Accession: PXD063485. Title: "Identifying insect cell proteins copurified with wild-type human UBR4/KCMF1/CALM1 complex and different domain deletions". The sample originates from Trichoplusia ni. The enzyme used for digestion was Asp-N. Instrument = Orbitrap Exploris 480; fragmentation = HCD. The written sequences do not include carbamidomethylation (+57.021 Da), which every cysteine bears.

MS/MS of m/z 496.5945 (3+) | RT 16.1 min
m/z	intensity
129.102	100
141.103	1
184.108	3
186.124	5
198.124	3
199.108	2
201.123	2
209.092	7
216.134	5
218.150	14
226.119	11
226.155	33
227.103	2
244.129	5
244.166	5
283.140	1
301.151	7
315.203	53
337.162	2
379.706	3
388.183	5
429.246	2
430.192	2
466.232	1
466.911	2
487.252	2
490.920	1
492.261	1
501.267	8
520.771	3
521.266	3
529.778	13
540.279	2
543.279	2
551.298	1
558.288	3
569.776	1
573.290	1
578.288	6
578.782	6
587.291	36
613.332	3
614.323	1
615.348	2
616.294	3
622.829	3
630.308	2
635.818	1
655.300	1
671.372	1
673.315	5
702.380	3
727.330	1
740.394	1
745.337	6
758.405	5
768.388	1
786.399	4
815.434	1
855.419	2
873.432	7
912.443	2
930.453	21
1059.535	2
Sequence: DKGKEDLSKGDPKA
Reliability: firm
Mods: none
Monoisotopic mass: 1486.7627 Da
Error: -0.7 ppm
Organism: Trichoplusia ni
Measured neutral mass: 1486.762 Da
Labelled peaks: 186.124 (internal KG), 201.123 (y2-17), 216.134 (a2), 218.150 (y2), 226.119 (b2-18), 226.155 (internal PK), 227.103 (b2-17), 244.129 (b2), 283.140 (b3-18), 301.151 (b3), 315.203 (y3), 337.162 (b6(2+)), 388.183 (internal SKGD), 429.246 (b4), 430.192 (internal GKED), 487.252 (y5), 490.920 (parent-17(3+)), 492.261 (b9-18(2+)), 501.267 (b9(2+)), 520.771 (b10-18(2+)), 521.266 (b10-17(2+)), 529.778 (b10(2+)), 540.279 (b5-18), 558.288 (b5), 578.288 (b11-18(2+)), 578.782 (b11-17(2+)), 587.291 (b11(2+)), 615.348 (y6), 622.829 (y12(2+)), 635.818 (b12(2+)), 655.300 (b6-18), 673.315 (b6), 702.380 (y7), 758.405 (a7), 768.388 (b7-18), 786.399 (b7), 855.419 (b8-18), 873.432 (b8), 1059.535 (y10)